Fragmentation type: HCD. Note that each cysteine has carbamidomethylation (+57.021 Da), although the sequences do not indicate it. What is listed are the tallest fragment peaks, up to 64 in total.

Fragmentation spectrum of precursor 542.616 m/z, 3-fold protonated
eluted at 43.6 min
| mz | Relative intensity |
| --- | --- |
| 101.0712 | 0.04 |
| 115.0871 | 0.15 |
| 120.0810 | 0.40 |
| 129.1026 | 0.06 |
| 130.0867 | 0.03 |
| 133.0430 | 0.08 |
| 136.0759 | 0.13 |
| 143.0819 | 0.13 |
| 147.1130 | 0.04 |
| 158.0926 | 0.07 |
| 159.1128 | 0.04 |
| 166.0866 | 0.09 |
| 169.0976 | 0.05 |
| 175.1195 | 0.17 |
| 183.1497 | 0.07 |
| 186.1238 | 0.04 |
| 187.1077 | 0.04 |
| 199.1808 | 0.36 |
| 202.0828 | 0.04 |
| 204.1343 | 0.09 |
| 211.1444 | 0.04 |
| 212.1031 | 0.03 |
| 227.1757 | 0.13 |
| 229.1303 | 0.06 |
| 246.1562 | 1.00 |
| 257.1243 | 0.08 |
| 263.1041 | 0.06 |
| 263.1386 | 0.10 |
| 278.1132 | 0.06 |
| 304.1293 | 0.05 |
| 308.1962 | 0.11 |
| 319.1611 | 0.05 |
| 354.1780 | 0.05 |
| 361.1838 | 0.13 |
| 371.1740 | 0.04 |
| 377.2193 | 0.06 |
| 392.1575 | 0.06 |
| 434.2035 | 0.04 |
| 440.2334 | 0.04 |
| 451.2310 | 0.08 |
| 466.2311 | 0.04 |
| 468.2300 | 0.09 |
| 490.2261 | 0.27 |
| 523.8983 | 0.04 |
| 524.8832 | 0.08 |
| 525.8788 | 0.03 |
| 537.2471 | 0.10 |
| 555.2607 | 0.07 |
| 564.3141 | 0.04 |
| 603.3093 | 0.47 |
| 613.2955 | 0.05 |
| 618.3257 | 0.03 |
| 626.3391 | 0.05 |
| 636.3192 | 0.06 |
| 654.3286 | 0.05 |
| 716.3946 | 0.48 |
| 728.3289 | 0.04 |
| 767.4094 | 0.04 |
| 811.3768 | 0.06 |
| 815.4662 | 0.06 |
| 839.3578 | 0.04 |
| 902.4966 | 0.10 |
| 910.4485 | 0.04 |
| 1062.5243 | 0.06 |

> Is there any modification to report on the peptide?
None.

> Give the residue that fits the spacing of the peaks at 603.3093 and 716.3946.
The interval measures 113.0853 and matches leucine or isoleucine (L/I), residue mass 113.0841.

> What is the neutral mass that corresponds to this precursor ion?
The neutral mass is 1624.826 Da, from (m/z − 1.00728) × 3.

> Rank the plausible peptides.
AANPPLCSVLLEDAR
Confidence: firm, 99%
Other candidates: none

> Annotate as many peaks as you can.
mz,ion
115.0871,a(2)
133.0430,C(cam) immonium
143.0819,b(2)
158.0926,y(1)-NH3
159.1128,internal-SV-CO
169.0976,internal-SV-H2O
175.1195,y(1)
183.1497,internal-PL-CO
187.1077,internal-SV
199.1808,internal-LL-CO
211.1444,internal-PL
212.1031,internal-NP
227.1757,internal-LL
229.1303,a(3)
246.1562,y(2)
257.1243,b(3)
308.1962,internal-PPL
354.1780,b(4)
361.1838,y(3)
371.1740,internal-PLC
434.2035,b(5)-NH3
451.2310,b(5)
468.2300,internal-PPLC
490.2261,y(4)
555.2607,internal-PPLCS
564.3141,b(6)
603.3093,y(5)
654.3286,internal-PPLCSV
716.3946,y(6)
811.3768,b(8)
815.4662,y(7)
902.4966,y(8)
910.4485,b(9)
1062.5243,y(9)